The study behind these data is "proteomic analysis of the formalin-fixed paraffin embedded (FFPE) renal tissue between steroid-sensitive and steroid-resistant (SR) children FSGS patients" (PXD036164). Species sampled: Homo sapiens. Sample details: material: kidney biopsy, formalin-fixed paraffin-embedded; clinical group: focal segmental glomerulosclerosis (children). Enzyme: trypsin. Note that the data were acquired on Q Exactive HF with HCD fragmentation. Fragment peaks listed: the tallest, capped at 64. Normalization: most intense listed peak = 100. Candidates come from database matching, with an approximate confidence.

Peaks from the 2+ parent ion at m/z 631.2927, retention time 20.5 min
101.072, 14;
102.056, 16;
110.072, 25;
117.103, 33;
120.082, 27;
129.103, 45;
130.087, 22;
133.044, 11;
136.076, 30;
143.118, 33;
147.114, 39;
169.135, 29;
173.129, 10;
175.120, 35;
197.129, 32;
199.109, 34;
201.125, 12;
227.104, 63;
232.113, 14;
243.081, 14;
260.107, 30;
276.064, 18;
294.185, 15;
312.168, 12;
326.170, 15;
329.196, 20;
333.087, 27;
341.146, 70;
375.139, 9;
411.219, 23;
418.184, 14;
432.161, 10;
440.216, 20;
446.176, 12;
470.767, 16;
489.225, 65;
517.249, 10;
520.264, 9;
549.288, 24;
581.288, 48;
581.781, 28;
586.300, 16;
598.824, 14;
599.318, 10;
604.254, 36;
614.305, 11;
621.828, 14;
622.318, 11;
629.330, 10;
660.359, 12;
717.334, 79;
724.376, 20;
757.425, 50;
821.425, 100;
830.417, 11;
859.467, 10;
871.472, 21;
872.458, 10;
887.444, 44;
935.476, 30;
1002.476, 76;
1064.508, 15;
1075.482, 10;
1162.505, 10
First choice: VC[+57.0215]DGILDC[+57.0215]PGR
Match probability: 99%
Backbone bonds with an ion: 9 of 10 | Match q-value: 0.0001 | Observed mass: 1260.571 Da | Order not fixed by the main ion series: P9-G10
Peak assignments: 133.04 is Imm-C(cam), 175.12 is y1, 232.11 is a2, 260.11 is b2, 312.17 is y3-NH3, 329.20 is y3, 333.09 is int(C[+57.0215]DG), 375.14 is b3, 432.16 is b4, 446.18 is int(C[+57.0215]DGI), 489.23 is y4, 604.25 is y5, 717.33 is y6, 830.42 is y7, 887.44 is y8, 1002.48 is y9, 1162.51 is y10
Probable second peptide in the scan: VPENPPSM[+15.9949]VFK (2+, m/z 630.82): 147.11 is y1, 197.13 is b2, 294.19 is y2, 326.17 is b3, 440.22 is b4, 724.38 is y6, 821.43 is y7, 935.48 is y8, 1064.51 is y9